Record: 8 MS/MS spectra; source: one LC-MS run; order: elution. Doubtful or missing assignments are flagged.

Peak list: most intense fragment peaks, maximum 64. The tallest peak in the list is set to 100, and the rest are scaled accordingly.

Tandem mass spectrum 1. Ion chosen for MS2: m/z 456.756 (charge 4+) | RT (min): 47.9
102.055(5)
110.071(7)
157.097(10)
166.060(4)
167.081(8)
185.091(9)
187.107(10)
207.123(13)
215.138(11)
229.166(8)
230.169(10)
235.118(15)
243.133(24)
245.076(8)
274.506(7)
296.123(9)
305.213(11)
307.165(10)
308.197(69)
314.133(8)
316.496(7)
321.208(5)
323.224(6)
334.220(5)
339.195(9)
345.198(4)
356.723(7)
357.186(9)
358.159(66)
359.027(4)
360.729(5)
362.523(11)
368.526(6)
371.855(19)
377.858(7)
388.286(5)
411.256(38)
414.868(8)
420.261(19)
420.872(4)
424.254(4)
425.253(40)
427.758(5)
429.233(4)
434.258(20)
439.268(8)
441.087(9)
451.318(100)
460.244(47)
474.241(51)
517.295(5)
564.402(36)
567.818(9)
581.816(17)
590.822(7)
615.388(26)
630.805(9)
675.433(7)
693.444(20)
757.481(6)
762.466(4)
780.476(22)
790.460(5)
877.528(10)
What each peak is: 451.318 = y1 | 308.197 = b3-H3PO4²⁺ | 474.241 = b5²⁺ | 425.253 = b5-H3PO4²⁺ | 564.402 = y2 | 615.388 = b3-H3PO4 | 243.133 = internal EL | 780.476 = y4 | 693.444 = y3 | 581.816 = b8-H3PO4²⁺ | 235.118 = internal PH | 207.123 = internal PH-CO | 305.213 = whole tag | 215.138 = internal EL-CO | 877.528 = y5 | 157.097 = internal PS-CO | 630.805 = b8²⁺ | 185.091 = internal PS | 296.123 = internal PSE-H2O | 357.186 = b3²⁺ | 167.081 = internal PS-H2O | 314.133 = internal PSE | 439.268 = y5²⁺ | 675.433 = y3-H2O | 356.723 = b4-H3PO4²⁺ | 316.496 = b5³⁺ | 377.858 = b7³⁺ | 110.071 = imm(H) | 517.295 = b7-H3PO4²⁺ | 102.055 = imm(E) | 420.872 = b8³⁺ | 762.466 = y4-H2O
Candidate: (+304.21)-RAT(+79.97)PHPSELK(+304.21) (98%)
Matched intensity: 61% | Observed mass: 1822.995 Da | Order not fixed by the main ion series: R1-T3, P4-H5

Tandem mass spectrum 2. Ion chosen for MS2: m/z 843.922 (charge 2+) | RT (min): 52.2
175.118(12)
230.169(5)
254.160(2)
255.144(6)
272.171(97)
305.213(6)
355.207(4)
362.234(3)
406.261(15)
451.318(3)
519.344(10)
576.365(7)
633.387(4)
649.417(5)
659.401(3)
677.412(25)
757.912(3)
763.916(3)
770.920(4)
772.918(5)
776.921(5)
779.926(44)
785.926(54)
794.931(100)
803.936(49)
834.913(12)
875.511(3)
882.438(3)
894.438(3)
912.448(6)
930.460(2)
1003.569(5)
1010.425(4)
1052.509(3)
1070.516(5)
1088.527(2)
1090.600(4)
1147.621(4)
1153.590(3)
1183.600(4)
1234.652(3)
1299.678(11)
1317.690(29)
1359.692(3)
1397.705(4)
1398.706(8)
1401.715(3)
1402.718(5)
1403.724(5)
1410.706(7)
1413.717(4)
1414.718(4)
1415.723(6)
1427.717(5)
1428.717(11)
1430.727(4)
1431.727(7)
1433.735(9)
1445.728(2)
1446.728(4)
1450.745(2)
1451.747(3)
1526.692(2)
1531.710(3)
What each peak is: 794.931 = precursor-H3PO4²⁺ | 272.171 = y2 | 1317.690 = b11-H3PO4 | 677.412 = b4 | 406.261 = b1 | 834.913 = precursor-H2O²⁺ | 175.118 = y1 | 519.344 = b2 | 576.365 = b3 | 255.144 = y2-NH3 | 305.213 = whole tag | 912.448 = y9-H3PO4 | 649.417 = a4 | 1070.516 = y11-H3PO4 | 1003.569 = b7 | 1183.600 = y12-H3PO4 | 355.207 = y3-H3PO4 | 1147.621 = b9 | 1010.425 = y9 | 1090.600 = b8 | 659.401 = b4-H2O | 875.511 = b6 | 1234.652 = b10 | 254.160 = y2-H2O
Candidate: (+304.21)-TLGTPTQSGST(+79.97)PR (99%)
Matched intensity: 54% | Observed mass: 1685.829 Da | Order not fixed by the main ion series: P5-T6

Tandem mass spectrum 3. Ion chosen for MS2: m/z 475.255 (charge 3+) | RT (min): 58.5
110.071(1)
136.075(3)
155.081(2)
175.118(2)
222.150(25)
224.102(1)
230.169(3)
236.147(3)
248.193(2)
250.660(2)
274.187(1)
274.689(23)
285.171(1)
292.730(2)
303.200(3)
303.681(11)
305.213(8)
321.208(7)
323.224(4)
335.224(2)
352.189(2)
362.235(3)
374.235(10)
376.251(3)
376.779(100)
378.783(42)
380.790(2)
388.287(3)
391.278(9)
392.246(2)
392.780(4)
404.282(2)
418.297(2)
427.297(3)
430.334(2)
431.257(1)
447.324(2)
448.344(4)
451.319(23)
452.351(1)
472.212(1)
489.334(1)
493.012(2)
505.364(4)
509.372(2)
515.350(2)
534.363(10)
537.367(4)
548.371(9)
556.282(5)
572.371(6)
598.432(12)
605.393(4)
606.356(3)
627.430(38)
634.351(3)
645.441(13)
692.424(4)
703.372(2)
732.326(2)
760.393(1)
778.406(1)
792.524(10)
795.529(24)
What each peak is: 274.689 = y2²⁺ | 451.319 = y1 | 548.371 = y2 | 305.213 = whole tag | 605.393 = y3 | 692.424 = y4 | 136.075 = imm(Y) | 634.351 = b3-H3PO4 | 303.200 = y3²⁺ | 732.326 = b3 | 778.406 = b5-H3PO4 | 472.212 = b1
Candidate: (+304.21)-S(+79.97)PYSGPK(+304.21) (65%); or anything else (35%)
Observed mass: 1422.743 Da

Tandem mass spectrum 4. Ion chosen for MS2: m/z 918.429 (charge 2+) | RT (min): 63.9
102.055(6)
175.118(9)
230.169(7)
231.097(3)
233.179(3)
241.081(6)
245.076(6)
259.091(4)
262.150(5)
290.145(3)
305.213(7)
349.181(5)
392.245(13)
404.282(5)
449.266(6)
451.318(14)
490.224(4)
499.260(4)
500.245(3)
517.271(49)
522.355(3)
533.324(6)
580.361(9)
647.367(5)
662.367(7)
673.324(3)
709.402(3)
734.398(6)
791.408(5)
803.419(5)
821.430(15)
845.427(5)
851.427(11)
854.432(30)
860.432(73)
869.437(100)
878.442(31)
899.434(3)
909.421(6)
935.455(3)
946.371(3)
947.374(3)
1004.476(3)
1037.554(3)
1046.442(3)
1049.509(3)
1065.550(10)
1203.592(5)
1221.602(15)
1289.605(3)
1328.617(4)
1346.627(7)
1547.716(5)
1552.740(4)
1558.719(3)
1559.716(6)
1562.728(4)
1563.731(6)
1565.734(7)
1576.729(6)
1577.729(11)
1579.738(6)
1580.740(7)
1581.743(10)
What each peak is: 869.437 = precursor-H3PO4²⁺ | 517.271 = y5 | 821.430 = b6 | 1221.602 = b10-H3PO4 | 392.245 = b1 | 1065.550 = b8 | 175.118 = y1 | 305.213 = whole tag | 1346.627 = y14-H3PO4 | 734.398 = b5 | 449.266 = b2 | 909.421 = precursor-H2O²⁺ | 647.367 = b4 | 349.181 = y3 | 803.419 = b6-H2O | 262.150 = y2 | 499.260 = y5-H2O | 1004.476 = y10-H3PO4 | 1037.554 = a8 | 500.245 = y5-NH3 | 673.324 = y7-H3PO4 | 1289.605 = y13-H3PO4
Candidate: (+304.21)-SGPTSSPFSS(+79.97)PASSR (95%)
Matched intensity: 45% | Observed mass: 1834.843 Da | Order not fixed by the main ion series: P3-T4, P7-F8, S9-S10, P11-A12

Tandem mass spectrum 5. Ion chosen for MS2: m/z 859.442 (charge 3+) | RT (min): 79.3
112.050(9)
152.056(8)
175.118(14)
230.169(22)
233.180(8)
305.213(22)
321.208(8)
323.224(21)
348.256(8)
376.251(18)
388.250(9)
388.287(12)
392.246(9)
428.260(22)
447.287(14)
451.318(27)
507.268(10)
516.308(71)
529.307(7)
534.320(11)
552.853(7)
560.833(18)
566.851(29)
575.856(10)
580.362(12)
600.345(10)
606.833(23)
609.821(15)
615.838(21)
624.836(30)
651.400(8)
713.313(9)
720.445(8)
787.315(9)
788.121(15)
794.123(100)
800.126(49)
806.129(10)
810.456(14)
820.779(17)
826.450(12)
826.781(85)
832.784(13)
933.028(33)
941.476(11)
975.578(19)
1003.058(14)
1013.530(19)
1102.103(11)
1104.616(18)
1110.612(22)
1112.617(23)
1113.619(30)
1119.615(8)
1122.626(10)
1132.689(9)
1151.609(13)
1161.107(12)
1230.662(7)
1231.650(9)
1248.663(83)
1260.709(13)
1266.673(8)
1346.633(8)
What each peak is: 826.781 = precursor-H3PO4³⁺ | 1248.663 = y13-H3PO4 | 516.308 = b3-H3PO4 | 933.028 = y16-H3PO4²⁺ | 624.836 = y13-H3PO4²⁺ | 566.851 = b6-H3PO4²⁺ | 606.833 = b6-H2O²⁺ | 428.260 = y4 | 305.213 = whole tag | 615.838 = b6²⁺ | 376.251 = b1 | 175.118 = y1 | 447.287 = b2 | 1151.609 = y12-H3PO4 | 941.476 = y10-H3PO4 | 600.345 = y6 | 1132.689 = b6-H3PO4 | 1346.633 = y13 | 348.256 = a1 | 720.445 = b9-H3PO4²⁺ | 529.307 = y5 | 1230.662 = b6
Candidate: (+304.21)-AAS(+79.97)PSK(+304.21)PPISNAS(+79.97)ATPVGR (45%); or (+304.21)-AAS(+79.97)PSK(+304.21)PPIS(+79.97)NASATPVGR (45%)
The doubt is over which residue is modified.
Observed mass: 2575.304 Da

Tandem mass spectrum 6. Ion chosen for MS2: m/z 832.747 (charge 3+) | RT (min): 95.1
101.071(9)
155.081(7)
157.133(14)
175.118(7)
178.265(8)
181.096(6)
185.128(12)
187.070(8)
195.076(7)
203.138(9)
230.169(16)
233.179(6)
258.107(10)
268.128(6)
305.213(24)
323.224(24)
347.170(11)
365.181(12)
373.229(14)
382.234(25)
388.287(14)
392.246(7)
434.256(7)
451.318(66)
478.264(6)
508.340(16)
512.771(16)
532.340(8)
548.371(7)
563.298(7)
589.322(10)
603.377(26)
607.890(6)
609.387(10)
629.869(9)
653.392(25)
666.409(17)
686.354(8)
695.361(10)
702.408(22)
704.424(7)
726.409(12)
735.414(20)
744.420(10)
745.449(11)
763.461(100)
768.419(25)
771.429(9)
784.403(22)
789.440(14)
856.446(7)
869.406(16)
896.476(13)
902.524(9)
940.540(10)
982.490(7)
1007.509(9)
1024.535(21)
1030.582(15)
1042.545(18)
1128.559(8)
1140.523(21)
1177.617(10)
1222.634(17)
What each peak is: 763.461 = y5 | 451.318 = y1 | 603.377 = b3 | 382.234 = y5²⁺ | 305.213 = whole tag | 1140.523 = b8-H3PO4 | 666.409 = y4 | 508.340 = y2 | 373.229 = y5-H2O²⁺ | 745.449 = y5-H2O | 609.387 = y3 | 629.869 = y10²⁺ | 532.340 = b2 | 704.424 = b4
Candidate: (+304.21)-NLATS(+79.97)ADT(+79.97)PPSTIPGTGK(+304.21) (90%)
Matched intensity: 37% | Observed mass: 2495.219 Da | Order not fixed by the main ion series: N1-L2, S5-T8, P9-I13

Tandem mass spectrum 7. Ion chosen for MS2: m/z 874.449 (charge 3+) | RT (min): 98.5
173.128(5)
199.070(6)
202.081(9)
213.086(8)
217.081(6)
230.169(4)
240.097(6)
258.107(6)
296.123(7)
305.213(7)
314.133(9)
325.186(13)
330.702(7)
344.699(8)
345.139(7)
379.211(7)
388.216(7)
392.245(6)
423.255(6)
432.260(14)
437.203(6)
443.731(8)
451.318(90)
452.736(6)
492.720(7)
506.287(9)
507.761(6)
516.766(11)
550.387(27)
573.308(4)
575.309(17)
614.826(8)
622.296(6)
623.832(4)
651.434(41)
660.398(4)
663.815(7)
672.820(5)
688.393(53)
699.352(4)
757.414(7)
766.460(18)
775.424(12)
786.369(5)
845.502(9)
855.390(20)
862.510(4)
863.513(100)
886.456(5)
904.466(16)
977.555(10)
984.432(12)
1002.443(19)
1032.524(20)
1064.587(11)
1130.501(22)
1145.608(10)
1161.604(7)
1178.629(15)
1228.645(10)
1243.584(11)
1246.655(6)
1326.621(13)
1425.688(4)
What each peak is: 863.513 = y5 | 451.318 = y1 | 688.393 = b4-H3PO4 | 651.434 = y3 | 550.387 = y2 | 1130.501 = b7 | 1032.524 = b7-H3PO4 | 855.390 = b5-H2O | 1002.443 = b6 | 766.460 = y4 | 575.309 = b3-H3PO4 | 904.466 = b6-H3PO4 | 1178.629 = y8 | 432.260 = y5²⁺ | 1326.621 = b9-H2O | 984.432 = b6-H2O | 775.424 = b5-H3PO4 | 1064.587 = y7 | 1243.584 = b8 | 977.555 = y6 | 1145.608 = b8-H3PO4 | 314.133 = internal PDT | 845.502 = y5-H2O | 202.081 = internal NS | 506.287 = b2 | 213.086 = internal PD | 305.213 = whole tag | 345.139 = internal SEQ | 296.123 = internal PDT-H2O | 1161.604 = y8-NH3 | 217.081 = internal SE | 258.107 = internal EQ | 240.097 = internal EQ-H2O | 199.070 = internal SE-H2O | 423.255 = y5-H2O²⁺ | 1246.655 = b9-H3PO4 | 392.245 = b1 | 786.369 = b4 | 1425.688 = b10-H2O
Candidate: (+304.21)-SNS(+79.97)LSEQLTVNSNPDTVK(+304.21) (98%)
Matched intensity: 80% | Observed mass: 2620.325 Da | Order not fixed by the main ion series: S3-L4, S5-E6, T9-V10

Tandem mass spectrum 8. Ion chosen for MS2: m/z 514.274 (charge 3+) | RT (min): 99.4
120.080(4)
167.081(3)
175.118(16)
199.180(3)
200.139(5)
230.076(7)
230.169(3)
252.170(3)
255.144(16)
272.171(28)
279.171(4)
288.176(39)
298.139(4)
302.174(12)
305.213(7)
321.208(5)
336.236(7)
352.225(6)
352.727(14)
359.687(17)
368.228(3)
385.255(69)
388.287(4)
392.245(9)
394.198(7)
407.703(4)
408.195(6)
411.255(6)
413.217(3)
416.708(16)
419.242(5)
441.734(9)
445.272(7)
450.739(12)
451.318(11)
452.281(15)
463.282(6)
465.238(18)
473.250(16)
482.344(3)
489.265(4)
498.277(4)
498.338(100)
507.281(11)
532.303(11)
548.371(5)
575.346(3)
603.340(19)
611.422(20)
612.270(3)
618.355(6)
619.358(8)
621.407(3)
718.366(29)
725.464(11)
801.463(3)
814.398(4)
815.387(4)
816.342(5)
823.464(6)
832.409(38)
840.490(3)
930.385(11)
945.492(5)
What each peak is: 498.338 = y4 | 385.255 = y3 | 832.409 = b6-H3PO4 | 718.366 = b5-H3PO4 | 272.171 = y2 | 611.422 = y5 | 603.340 = b4-H3PO4 | 175.118 = y1 | 255.144 = y2-NH3 | 930.385 = b6 | 532.303 = b3-H3PO4 | 725.464 = y6 | 392.245 = b1 | 445.272 = b2-H2O | 230.076 = internal DN | 305.213 = whole tag | 463.282 = b2 | 823.464 = y7-NH3 | 816.342 = b5 | 945.492 = b7-H3PO4 | 840.490 = y7 | 368.228 = y3-NH3 | 612.270 = b3-H2O
Candidate: (+304.21)-SAS(+79.97)ADNLILPR (95%)
Matched intensity: 57% | Observed mass: 1539.800 Da | Order not fixed by the main ion series: S3-A4

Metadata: Experimental condition: fraction: 1. Digestion was done with trypsin. These are HCD spectra.